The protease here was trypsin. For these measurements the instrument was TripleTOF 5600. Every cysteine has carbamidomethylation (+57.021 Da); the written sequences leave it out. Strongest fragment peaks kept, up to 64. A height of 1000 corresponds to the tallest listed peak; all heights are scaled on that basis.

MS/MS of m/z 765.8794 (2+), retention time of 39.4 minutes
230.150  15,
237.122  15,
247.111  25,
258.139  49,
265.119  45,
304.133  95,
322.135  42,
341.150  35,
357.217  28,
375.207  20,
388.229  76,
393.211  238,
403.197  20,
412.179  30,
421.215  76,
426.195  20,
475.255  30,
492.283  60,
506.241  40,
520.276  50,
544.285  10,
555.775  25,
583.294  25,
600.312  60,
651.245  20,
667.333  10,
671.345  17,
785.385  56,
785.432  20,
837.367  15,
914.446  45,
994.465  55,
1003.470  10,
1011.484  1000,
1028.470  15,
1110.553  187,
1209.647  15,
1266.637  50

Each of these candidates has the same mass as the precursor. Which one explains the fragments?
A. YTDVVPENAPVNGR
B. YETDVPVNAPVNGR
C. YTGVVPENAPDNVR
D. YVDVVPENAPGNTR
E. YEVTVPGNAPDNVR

C, which is YTGVVPENAPDNVR. Ion types: b and y; matched: 2 for A, 0 for B, 14 for C, 1 for D and 4 for E.

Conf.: firm, 99%
Ion assignments: 237.12: a2 | 247.11: b2-18 | 265.12: b2 | 304.13: b3-18 | 322.14: b3 | 388.23: y3 | 393.21: a4 | 403.20: b4-18 | 412.18: int PENA | 421.22: b4 | 426.20: int PDNV | 492.28: a5 | 506.24: y9^2 | 520.28: b5 | 555.78: y10^2 | 583.29: y5-17 | 600.31: y5 | 671.35: y6 | 785.39: y7 | 914.45: y8 | 994.47: y9-17 | 1011.48: y9 | 1110.55: y10 | 1266.64: y12